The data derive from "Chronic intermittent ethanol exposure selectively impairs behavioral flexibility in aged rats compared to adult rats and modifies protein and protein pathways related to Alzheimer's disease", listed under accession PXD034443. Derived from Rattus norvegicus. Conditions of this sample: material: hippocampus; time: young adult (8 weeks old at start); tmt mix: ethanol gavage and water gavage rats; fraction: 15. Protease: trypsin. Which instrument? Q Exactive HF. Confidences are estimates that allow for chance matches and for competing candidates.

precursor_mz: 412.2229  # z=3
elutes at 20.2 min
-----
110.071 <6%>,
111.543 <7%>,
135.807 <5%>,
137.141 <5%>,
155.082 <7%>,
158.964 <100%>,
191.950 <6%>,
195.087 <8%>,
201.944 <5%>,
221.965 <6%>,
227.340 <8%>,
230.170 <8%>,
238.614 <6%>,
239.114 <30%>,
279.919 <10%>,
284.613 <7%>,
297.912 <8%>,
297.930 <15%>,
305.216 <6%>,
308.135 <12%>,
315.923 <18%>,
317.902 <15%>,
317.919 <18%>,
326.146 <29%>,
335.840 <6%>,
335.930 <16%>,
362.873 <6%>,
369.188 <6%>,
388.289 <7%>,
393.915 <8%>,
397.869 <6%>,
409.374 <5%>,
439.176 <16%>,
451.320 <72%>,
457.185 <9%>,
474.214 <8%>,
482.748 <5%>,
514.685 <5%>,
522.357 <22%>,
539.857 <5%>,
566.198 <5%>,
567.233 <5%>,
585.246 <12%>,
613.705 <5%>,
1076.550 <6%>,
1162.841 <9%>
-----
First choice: THSMQQAK[+304.2071] - 99%
Modifications: a TMTpro tag on K8
Elemental formula: C45[13C]7H88N14[15N]2O16S
Protein: Oxidation resistance protein 1 (Oxr1, Q4V8B0)
Position in protein: 501-508
Species: Rattus norvegicus
Neutral mass: 1233.647 Da
Peak annotations:
-----
110.071 <6%> [H immonium],
111.543 <7%> [unknown],
135.807 <5%> [unknown],
137.141 <5%> [unknown],
155.082 <7%> [unknown],
158.964 <100%> [unknown],
191.950 <6%> [unknown],
195.087 <8%> [unknown],
201.944 <5%> [unknown],
221.965 <6%> [unknown],
227.340 <8%> [unknown],
230.170 <8%> [unknown],
238.614 <6%> [unknown],
239.114 <30%> [b2],
279.919 <10%> [unknown],
284.613 <7%> [b5-NH3²⁺],
297.912 <8%> [unknown],
297.930 <15%> [unknown],
305.216 <6%> [cleaved tag],
308.135 <12%> [b3-H2O],
315.923 <18%> [unknown],
317.902 <15%> [unknown],
317.919 <18%> [unknown],
326.146 <29%> [b3],
335.840 <6%> [unknown],
335.930 <16%> [unknown],
362.873 <6%> [unknown],
369.188 <6%> [unknown],
388.289 <7%> [unknown],
393.915 <8%> [unknown],
397.869 <6%> [unknown],
409.374 <5%> [unknown],
439.176 <16%> [b4-H2O],
451.320 <72%> [y1],
457.185 <9%> [b4],
474.214 <8%> [unknown],
482.748 <5%> [unknown],
514.685 <5%> [unknown],
522.357 <22%> [y2],
539.857 <5%> [unknown],
566.198 <5%> [unknown],
567.233 <5%> [b5-H2O],
585.246 <12%> [b5],
613.705 <5%> [unknown],
1076.550 <6%> [unknown],
1162.841 <9%> [unknown]
-----